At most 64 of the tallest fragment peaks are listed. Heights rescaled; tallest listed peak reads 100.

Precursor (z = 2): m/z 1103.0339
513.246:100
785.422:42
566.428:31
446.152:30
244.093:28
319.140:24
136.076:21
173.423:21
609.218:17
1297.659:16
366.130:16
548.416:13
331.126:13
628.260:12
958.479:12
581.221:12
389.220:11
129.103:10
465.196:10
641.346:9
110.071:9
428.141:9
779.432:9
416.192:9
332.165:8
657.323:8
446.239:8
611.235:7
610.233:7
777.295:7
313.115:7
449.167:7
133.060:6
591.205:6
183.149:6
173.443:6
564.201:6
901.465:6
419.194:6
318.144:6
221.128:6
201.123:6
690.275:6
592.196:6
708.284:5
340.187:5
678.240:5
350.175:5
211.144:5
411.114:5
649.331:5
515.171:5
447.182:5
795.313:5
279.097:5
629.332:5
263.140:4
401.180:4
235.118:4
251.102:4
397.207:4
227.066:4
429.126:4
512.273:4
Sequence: DQSDYVSIPIEGPYKPPHY
P(correct): 99%
Elemental formula: C102H145N23O32
Error: +4.8 ppm
Backbone bonds with an ion: 13 of 18
Termini: one end was not made by the enzyme
Identified fragments: 110.071 = imm H | 136.076 = imm Y | 183.149 = int IP-CO | 201.123 = int SI | 211.144 = int IP | 227.066 = b2-NH3 | 235.118 = int PH | 244.093 = b2 | 251.102 = int DY-CO | 263.140 = int YV | 279.097 = int DY | 313.115 = b3-H2O | 318.144 = int GPY | 319.140 = y2 | 331.126 = b3 | 340.187 = int PIE | 366.130 = int SDY | 389.220 = int PYK | 397.207 = int PIEG | 416.192 = y3 | 428.141 = b4-H2O | 429.126 = b4-NH3 | 446.152 = b4 | 446.239 = int GPYK | 465.196 = int SDYV | 513.246 = y4 | 581.221 = a5 | 591.205 = b5-H2O | 609.218 = b5 | 641.346 = y5 | 649.331 = y11++ | 657.323 = int PIEGPY | 690.275 = b6-H2O | 708.284 = b6 | 795.313 = b7 | 901.465 = y7 | 958.479 = y8 | 1297.659 = y11

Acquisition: Sample source (organism): Arabidopsis thaliana. Anti-FLAG affinity purification of Pol V from T87 cells, anion exchange, filter-aided urea/IAA processing, trypsin digestion; C18 nanoLC 60 min gradient, Q Exactive data-dependent top 10 HCD. Recorded for this sample: strain: T87 cell line; material: cultured cells; genotype: stably expressing 3xFLAG-10xHis-NRPE1 and GFP; extract: anti-FLAG affinity purified Pol V complex; medium: JPL3 medium. Protease for the digest: trypsin. For these measurements the instrument was Q Exactive and fragmentation was done by HCD.